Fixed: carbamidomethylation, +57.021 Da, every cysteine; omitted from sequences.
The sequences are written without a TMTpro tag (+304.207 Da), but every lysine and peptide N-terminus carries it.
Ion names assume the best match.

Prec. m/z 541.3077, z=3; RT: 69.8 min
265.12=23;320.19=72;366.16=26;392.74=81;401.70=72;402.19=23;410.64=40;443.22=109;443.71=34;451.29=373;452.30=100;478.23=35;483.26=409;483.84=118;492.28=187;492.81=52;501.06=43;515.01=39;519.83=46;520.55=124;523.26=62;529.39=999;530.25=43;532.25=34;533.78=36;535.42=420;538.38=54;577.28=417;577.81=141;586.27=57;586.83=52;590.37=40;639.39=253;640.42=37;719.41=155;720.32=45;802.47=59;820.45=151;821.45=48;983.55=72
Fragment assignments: 320.19 = y3++, 392.74 = y4-H2O++, 410.64 = b4++, 443.22 = y5-H2O++, 451.29 = y1, 483.26 = b5-H2O++, 492.28 = b5++, 533.78 = b6-H2O++, 535.42 = parent-H2O+++, 538.38 = y2, 577.28 = b7-H2O++, 586.27 = b7++, 590.37 = b2, 639.39 = y3, 640.42 = y3 isotope, 719.41 = b3, 720.32 = b3 isotope, 820.45 = b4, 821.45 = b4 isotope, 983.55 = b5
Best candidate: WVETYTSK (near certain, 99%)
PTMs: only the fixed ones | Chemical formula: C63[13C]14H118N12[15N]4O21 | Explained intensity: 59% | Backbone bonds with an ion: 6 of 7 | Protein's organism: Streptomyces formicae | Precursor neutral mass: 1620.901 Da

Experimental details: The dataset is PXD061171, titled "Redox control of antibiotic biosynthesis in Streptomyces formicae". The sample derives from Streptomyces formicae. Sample conditions: material: whole-cell biomass; medium: SFM agar; time: 5 days growth. Digestion protease: trypsin. Fragmentation: CID; instrument: Orbitrap Eclipse. Fragment m/z values are accurate only to about 0.5.